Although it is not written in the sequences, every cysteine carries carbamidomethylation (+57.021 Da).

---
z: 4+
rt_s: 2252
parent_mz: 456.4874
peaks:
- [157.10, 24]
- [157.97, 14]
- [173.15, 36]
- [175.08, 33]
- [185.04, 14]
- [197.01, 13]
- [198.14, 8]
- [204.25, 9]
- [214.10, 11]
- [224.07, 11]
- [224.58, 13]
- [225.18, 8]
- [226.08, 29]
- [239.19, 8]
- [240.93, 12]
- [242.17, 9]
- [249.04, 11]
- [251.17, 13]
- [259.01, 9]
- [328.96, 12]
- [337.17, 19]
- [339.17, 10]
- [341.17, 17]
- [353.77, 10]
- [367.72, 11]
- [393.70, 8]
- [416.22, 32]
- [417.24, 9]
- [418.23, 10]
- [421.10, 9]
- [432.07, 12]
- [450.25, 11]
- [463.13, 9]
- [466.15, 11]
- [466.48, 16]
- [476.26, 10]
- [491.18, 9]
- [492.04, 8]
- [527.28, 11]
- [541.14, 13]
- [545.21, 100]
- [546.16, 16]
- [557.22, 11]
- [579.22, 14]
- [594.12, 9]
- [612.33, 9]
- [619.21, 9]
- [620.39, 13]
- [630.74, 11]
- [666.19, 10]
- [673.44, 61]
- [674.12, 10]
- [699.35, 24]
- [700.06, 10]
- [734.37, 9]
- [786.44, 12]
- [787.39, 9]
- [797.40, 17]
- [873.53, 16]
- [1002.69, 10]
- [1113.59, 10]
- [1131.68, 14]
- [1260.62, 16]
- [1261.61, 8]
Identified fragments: 175.08 is y1+, 416.22 is y3+, 545.21 is y4+, 673.44 is y5+, 337.17 is y5++, 786.44 is y6+, 393.70 is y6++, 873.53 is y7+, 1131.68 is y9+, 1260.62 is y10+, 699.35 is y11++, 185.04 is b2+, 527.28 is y4-H2O+, 1113.59 is y9-H2O+, 157.10 is a2+ or y1-H2O+, 630.74 is y10++ or b11-H2O++, 417.24 is y3+ isotope, 546.16 is y4+ isotope, 1261.61 is y10+ isotope
Candidate peptides:
- SPQLHEEESLKEQLR [almost certain, 99%]
PTMs: none
Chemical formula: C77H127N23O28
Theoretical neutral mass: 1821.9221 Da
Bonds covered: 10 of 14
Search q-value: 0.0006
Termini: one end was not made by the enzyme

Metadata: The sample was digested using trypsin. These are HCD spectra. Fragment masses are of low resolution, good to about 0.5 m/z.